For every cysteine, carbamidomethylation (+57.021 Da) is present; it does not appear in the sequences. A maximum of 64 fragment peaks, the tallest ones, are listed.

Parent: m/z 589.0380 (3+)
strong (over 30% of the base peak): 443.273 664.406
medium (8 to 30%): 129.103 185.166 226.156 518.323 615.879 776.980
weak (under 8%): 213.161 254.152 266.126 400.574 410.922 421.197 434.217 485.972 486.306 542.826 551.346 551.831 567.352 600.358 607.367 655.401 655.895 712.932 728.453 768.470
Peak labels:
* 567.352 = y10(2+)
* 615.879 = y11(2+)
* 664.406 = y12(2+)
* 728.453 = y13(2+)
* 485.972 = y13(3+)
* 776.980 = y14(2+)
* 518.323 = y14(3+)
* 551.346 = y15(3+)
* 213.161 = b2
* 129.103 = y1-H2O
* 226.156 = y2-H2O
* 607.367 = y11-NH3(2+)
* 655.401 = y12-H2O(2+)
* 655.895 = y12-NH3(2+)
* 768.470 = y14-NH3(2+)
* 185.166 = a2
* 486.306 = y13(3+) iso1
Likeliest peptide: LVPKPPPAKPSRPRPK
Estimated probability: 0.90
Modifications: none
Matched intensity: 80%
Organism: Homo sapiens
Order not shown by the fragments: P7-K16

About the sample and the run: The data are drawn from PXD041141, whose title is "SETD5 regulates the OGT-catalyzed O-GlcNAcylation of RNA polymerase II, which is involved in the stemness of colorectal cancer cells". The sample was prepared from Homo sapiens. Experimental condition: material: cells; genotype: overexpression of Flag-tagged SETD5 and OGT; treatment: Thiamet-G (OGA inhibitor); extract: anti-FLAG immunoprecipitation, SETD5 gel band in-gel tryptic digest. The proteins underwent trypsin digestion. Mass spectrometer: Orbitrap Fusion Lumos. Fragmentation method: HCD.